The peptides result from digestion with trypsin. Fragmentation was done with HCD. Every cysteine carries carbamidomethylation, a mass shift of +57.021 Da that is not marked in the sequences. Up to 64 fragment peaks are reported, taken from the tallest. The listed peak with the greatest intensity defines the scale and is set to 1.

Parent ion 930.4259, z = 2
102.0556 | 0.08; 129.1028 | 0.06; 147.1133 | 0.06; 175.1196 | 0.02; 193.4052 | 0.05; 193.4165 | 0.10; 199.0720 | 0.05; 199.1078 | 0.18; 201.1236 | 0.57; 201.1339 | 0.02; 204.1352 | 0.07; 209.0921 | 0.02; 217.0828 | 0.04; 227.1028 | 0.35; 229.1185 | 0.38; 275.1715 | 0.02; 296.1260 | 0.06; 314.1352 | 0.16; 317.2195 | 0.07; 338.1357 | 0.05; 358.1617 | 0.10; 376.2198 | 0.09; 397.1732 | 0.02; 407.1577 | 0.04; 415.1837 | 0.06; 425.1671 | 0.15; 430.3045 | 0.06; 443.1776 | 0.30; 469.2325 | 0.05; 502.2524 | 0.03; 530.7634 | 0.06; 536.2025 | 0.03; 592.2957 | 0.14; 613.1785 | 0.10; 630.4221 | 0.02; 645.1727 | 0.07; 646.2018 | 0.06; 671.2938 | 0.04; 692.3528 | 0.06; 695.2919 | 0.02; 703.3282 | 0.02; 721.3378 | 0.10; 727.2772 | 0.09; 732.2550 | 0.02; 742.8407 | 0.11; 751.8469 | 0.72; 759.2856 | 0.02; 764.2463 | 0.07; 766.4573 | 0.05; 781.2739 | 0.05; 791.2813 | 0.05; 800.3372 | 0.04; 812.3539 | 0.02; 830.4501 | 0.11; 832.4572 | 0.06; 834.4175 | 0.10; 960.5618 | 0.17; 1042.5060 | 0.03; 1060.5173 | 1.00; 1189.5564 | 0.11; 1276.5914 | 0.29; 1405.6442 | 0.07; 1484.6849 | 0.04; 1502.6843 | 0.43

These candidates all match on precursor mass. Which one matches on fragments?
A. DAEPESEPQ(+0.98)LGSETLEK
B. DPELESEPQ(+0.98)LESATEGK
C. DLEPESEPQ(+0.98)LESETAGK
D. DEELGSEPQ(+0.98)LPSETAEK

C fits best. Matched fragment ions of the b and y series: 1 for A, 13 for B, 19 for C and 2 for D.

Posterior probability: 99%
Fragment ions: 147.11: y1 +K; 204.14: y2 +G; 275.17: y3 +A; 376.22: y4 +T; 592.30: y6 +SE; 721.34: y7 +E; 834.42: y8 +L; 1060.52: y10 +PQ(+0.98); 530.76: y10^2; 1189.56: y11 +E; 1276.59: y12 +S; 1405.64: y13 +E; 703.33: y13^2; 1502.68: y14 +P; 751.85: y14^2; 229.12: b2 +DL; 358.16: b3 +E; 671.29: b6 +PES; 800.34: b7 +E; 129.10: y1-18; 1042.51: y10-18; 1484.68: y14-18; 742.84: y14-18^2; 201.12: a2; 199.07: int ES-18; 199.11: int EP-28; 209.09: int EP-18; 217.08: int ES; 227.10: int EP; 296.13: int PES-18; 314.14: int PES; 443.18: int EPES; 469.23: int LEPE; 102.06: imm(E)